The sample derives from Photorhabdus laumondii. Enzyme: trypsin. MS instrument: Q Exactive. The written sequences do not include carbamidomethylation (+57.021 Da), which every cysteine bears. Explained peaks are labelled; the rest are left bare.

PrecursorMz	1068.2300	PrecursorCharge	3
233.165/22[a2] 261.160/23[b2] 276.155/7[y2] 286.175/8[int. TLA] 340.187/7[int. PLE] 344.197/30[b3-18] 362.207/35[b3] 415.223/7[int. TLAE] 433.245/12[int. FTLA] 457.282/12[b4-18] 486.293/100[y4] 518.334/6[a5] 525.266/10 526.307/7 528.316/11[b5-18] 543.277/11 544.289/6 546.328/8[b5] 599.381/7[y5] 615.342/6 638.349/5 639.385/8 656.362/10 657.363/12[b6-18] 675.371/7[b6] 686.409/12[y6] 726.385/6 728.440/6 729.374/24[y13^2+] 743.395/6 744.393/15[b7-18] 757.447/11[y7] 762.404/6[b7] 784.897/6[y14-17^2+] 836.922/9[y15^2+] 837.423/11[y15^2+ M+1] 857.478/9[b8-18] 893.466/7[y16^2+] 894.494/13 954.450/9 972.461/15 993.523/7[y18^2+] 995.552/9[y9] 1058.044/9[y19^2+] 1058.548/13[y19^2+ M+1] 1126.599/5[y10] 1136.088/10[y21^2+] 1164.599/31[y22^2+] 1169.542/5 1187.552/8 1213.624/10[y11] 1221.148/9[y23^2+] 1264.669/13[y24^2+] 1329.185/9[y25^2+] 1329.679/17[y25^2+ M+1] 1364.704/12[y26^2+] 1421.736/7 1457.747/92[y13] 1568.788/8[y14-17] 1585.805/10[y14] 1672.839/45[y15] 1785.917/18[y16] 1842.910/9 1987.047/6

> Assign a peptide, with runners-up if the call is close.
LFTLAESLGGVESLISQPFSMTHASIPLEK 99%

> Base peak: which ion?
The peak at m/z 486.293 belongs to y4, i.e. the last 4 residues (PLEK), charge 1+.

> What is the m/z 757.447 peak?
That peak, m/z 757.447, is y7: the last 7 residues (ASIPLEK), charge 1+.